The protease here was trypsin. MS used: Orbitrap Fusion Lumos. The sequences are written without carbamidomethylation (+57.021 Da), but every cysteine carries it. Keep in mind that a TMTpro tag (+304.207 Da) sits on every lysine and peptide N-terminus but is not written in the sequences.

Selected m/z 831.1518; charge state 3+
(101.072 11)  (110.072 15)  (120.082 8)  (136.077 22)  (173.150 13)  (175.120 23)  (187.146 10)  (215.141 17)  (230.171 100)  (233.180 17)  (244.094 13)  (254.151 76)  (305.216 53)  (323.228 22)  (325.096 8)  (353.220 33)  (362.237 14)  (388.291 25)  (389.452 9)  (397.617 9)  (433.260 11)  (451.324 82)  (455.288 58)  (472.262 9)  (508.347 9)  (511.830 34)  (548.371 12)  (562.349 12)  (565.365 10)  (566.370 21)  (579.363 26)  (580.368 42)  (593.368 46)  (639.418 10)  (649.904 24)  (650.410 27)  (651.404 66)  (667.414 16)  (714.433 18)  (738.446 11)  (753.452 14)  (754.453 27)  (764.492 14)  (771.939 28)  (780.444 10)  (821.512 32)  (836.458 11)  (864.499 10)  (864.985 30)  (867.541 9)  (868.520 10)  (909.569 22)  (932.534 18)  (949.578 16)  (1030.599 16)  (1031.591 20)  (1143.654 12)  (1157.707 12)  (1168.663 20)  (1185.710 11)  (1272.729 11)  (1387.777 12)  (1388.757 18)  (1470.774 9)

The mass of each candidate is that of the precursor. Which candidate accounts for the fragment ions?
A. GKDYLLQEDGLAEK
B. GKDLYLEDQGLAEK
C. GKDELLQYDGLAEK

The peptide is GKDLYLEDQGLAEK (B). The b and y ion matches total 11 for A, 15 for B and 8 for C.

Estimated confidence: 99%
Annotation: y1 (451.324) | y3 (651.404) | b3 2+ (455.288) | tag ion (305.216) | b5 2+ (593.368) | y2 (580.368) | b4 2+ (511.830) | y5 (821.512) | b8 2+ (771.939) | b6 2+ iso1 (650.410) | b6 2+ (649.904) | immonium Y (136.077) | b3 (909.569) | b7 2+ (714.433) | y6-NH3 (932.534) | y6 (949.578) | b1 (362.237) | y4 (764.492) | internal DQ (244.094) | y2-H2O (562.349) | immonium Q (101.072) | b5 (1185.710) | b10 2+ (864.499)